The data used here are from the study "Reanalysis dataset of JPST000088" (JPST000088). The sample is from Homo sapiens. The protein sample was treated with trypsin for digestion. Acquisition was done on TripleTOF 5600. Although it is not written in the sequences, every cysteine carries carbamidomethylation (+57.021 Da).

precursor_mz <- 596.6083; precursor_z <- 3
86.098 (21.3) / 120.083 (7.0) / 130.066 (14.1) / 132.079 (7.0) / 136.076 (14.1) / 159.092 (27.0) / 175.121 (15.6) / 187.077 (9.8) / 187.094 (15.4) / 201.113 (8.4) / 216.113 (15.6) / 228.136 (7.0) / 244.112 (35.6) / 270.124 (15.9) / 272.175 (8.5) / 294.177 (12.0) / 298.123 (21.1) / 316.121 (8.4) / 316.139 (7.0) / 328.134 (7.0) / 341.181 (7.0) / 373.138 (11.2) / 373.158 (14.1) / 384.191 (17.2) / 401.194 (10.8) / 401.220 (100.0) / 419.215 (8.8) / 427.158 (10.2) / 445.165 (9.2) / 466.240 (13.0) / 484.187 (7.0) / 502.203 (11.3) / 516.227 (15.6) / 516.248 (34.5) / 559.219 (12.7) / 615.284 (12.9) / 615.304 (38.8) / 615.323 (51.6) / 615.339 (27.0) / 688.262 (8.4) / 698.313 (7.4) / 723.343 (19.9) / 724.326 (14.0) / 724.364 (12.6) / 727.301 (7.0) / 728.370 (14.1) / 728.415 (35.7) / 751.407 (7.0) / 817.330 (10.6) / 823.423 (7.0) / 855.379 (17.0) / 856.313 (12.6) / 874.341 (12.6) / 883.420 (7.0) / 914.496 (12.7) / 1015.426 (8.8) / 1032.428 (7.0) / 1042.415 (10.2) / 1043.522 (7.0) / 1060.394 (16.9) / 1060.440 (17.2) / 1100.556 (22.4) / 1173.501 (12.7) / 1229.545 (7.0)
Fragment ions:
86.098 L/I immonium
159.092 W immonium
175.121 y1+
201.113 y3++
216.113 a2+
244.112 b2+
373.158 b3+
384.191 y3-NH3+
401.220 y3+
516.248 y4+
559.219 b4+
615.284 y10++
615.304 y5+
688.262 b5+
727.301 b6-H2O+
856.313 b7-H2O+
874.341 b7+
914.496 y7+
1032.428 a8+
1042.415 b8-H2O+
1043.522 y8+
1060.440 b8+
1100.556 y9+
1173.501 b9+
Rank 1: GWEWEGEWIVDPER (99%)
Molecular formula: C83H110N20O25
Theoretical neutral mass: 1786.7951 Da
Precursor mass error: +4.5 ppm
Share of listed intensity explained: 48%
Backbone bonds with an ion: 11 of 13
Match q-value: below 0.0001
Protein: Myoferlin (MYOF, Q9NZM1)
Species: Homo sapiens
Residues whose order the peaks leave open: G1-W2, P12-E13